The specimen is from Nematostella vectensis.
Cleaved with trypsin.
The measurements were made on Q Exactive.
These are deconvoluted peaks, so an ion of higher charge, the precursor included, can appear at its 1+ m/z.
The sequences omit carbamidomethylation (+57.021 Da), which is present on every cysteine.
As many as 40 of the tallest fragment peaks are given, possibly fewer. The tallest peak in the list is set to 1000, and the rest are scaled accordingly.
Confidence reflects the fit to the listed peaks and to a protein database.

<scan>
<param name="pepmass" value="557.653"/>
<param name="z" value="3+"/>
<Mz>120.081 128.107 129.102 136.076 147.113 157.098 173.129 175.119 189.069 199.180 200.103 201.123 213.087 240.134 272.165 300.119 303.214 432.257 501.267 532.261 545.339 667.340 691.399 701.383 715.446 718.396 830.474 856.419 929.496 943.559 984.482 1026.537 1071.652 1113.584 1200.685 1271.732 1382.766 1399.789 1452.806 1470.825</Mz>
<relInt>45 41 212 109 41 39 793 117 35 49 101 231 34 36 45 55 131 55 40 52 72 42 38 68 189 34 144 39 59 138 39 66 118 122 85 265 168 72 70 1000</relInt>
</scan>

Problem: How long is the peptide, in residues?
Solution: Residue count: 15.

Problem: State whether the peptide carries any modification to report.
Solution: No modifications to list.

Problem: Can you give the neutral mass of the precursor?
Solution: From (m/z − 1.00728) × 3 we get 1669.937 Da.

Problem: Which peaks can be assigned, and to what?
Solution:
175.119	y_1 +R
303.214	y_2 +K
432.257	y_3 +E
545.339	y_4 +L
715.446	y_6 +GL
830.474	y_7 +D
943.559	y_8 +L
1071.652	y_9 +K
1200.685	y_10 +E
1271.732	y_11 +A
1399.789	y_12 +Q
1470.825	y_13 +A
201.123	b_2 +TV
1382.766	y_12-NH3
691.399	y_12-H2O^2
1452.806	y_13-H2O
173.129	a_2
200.103	int(AQ)

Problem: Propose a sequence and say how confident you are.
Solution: TVAQAEKLDGLLEKR (almost certain)

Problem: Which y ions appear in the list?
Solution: y1, y2, y3, y4, y6, y7, y8, y9, y10, y11, y12 and y13.

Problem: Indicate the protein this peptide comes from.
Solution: Adenylate kinase (NEMVEDRAFT_v1g140375, A7T0G9), residues 102 to 116.

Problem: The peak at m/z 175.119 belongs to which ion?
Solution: m/z 175.119 is due to y_1, that is, the last residue (R), charge 1+.